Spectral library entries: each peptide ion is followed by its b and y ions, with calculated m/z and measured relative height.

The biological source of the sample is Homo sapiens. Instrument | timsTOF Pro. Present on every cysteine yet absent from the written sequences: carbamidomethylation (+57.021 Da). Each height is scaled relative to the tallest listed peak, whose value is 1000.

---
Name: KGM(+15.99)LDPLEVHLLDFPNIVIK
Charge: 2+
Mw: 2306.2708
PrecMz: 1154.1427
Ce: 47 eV
mz: [260.197,333.159,359.265,446.243,561.270,683.445,830.513,1136.577,1249.661,1477.772]
intensity: [1000,875,612,262,137,488,650,500,125,450]
ann: ["y2","b3","y3","b4","b5","y6","y7","b10","b11","b13"]

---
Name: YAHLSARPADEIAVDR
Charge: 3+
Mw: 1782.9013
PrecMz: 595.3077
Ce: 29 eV
mz: [372.167,389.214,400.214,460.251,485.251,493.251,541.773,572.283,573.336,606.294,606.820,643.320,650.336,662.836,698.354,702.378,706.878,747.889,775.408,805.402,810.926,817.405,888.442,985.495]
intensity: [522,124,428,279,249,239,239,184,284,308,518,308,1000,353,293,343,667,299,328,338,299,50,119,368]
ann: ["b3","y3","b7++","y4","b4","y9++","b10++","b5","y5","b11++","y11++","b6","y12++","b12++","b13++","y6","y13++","b14++","y14++","b15++","y15++","y7","y8","y9"]

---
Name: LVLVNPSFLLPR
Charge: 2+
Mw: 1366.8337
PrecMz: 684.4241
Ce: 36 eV
mz: [213.160,272.172,326.244,385.256,425.312,498.340,539.355,645.408,723.440,732.440,829.493,943.536,1042.604,1155.688,1254.757]
intensity: [182,182,373,201,108,246,93,184,60,132,1000,780,167,179,160]
ann: ["b2","y2","b3","y3","b4","y4","b5","y5","b7","y6","y7","y8","y9","y10","y11"]

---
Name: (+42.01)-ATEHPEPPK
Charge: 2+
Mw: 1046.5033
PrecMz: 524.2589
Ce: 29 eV
mz: [244.166,341.218,470.261,481.204,567.314,578.257,704.373,707.299,804.352,833.415,934.463]
intensity: [167,590,368,431,301,243,105,1000,356,92,197]
ann: ["y2","y3","y4","b4","y5","b5","y6","b6","b7","y7","y8"]